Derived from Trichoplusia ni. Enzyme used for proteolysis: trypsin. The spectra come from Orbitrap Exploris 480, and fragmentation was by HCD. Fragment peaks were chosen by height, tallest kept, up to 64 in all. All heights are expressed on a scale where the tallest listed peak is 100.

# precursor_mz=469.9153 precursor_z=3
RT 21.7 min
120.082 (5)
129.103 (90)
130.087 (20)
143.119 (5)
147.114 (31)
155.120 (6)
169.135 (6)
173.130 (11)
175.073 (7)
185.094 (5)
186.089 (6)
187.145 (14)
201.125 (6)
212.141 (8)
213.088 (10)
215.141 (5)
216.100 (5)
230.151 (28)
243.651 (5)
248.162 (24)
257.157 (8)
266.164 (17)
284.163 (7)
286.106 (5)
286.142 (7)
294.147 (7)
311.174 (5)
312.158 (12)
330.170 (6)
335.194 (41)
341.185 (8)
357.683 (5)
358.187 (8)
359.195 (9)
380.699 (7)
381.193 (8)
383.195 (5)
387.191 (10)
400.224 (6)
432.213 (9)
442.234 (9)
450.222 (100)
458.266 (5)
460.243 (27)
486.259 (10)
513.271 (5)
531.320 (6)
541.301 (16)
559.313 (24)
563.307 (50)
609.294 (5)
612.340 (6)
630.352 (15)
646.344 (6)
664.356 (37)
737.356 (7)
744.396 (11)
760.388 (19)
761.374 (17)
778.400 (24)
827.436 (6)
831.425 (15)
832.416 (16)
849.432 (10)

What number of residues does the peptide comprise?
13 residues long.

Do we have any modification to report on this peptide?
No.

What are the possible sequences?
TKETVANTIDSTK
Assignment confidence: confident, 99%

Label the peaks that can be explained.
147.114 y1, 248.162 y2, 335.194 y3, 450.222 y4, 563.307 y5, 664.356 y6, 778.400 y7, 849.432 y8, 230.151 b2, 359.195 b3, 460.243 b4, 559.313 b5, 630.352 b6, 744.396 b7, 129.103 y1-H2O, 130.087 y1-NH3, 432.213 y4-H2O, 646.344 y6-H2O, 760.388 y7-H2O, 761.374 y7-NH3, 380.699 y7-H2O(2+), 381.193 y7-NH3(2+), 831.425 y8-H2O, 832.416 y8-NH3, 212.141 b2-H2O, 341.185 b3-H2O, 442.234 b4-H2O, 541.301 b5-H2O, 612.340 b6-H2O, 827.436 b8-H2O, 531.320 a5, 173.130 int. TV-CO, 186.089 int. AN, 187.145 int. TI-CO, 201.125 int. TV, 215.141 int. TI, 216.100 int. NT, 312.158 int. ETV-H2O, 330.170 int. ETV, 400.224 int. ANTI, 458.266 int. KETV

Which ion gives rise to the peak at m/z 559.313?
That peak, m/z 559.313, is b5: the first 5 residues (TKETV), charge 1+.

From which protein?
Perilipin-4-like isoform X1 (LOC113502218, A0A7E5WFK9), residues 809 to 821.

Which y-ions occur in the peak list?
y1, y2, y3, y4, y5, y6, y7 and y8.

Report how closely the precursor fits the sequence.
Theoretical m/z = 469.9157, thus error = -0.9 ppm.